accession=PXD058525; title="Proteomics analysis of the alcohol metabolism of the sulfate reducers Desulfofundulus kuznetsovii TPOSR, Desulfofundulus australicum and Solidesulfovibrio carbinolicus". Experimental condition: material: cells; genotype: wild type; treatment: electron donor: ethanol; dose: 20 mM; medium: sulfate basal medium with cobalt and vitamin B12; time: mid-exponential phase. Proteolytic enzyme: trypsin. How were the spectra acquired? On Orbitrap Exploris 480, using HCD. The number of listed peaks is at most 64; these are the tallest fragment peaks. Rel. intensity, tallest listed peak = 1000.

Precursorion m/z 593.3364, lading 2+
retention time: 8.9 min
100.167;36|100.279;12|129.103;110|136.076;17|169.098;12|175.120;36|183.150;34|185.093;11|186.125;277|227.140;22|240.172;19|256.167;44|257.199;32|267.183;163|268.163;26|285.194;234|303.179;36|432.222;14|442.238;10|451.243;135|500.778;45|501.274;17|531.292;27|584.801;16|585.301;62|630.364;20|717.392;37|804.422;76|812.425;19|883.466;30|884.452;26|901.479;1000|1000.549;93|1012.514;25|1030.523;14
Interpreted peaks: b2-NH3+ (169.098) | y1+ (175.120) | internal-PS (185.093) | b2+ (186.125) | a3+ (257.199) | b3-H2O+ (267.183) | b3+ (285.194) | y2+ (303.179) | y3+ (432.222) | y8-H2O++ (442.238) | y8++ (451.243) | y9++ (500.778) | y4+ (531.292) | y5+ (630.364) | y6+ (717.392) | y7+ (804.422) | y8-H2O+ (883.466) | y8-NH3+ (884.452) | y8+ (901.479) | y9+ (1000.549)
Peptide matches: {"GKVPSSVVEQR": 0.99}
Monoisotopic mass: 1184.6513 Da | Precursor mass error: +5.8 ppm | Intensity explained: 83% | Cleavages seen: 9 of 10 | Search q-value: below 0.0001 | Precursor neutral mass: 1184.658 Da | Stretches of unproven order: G1-K2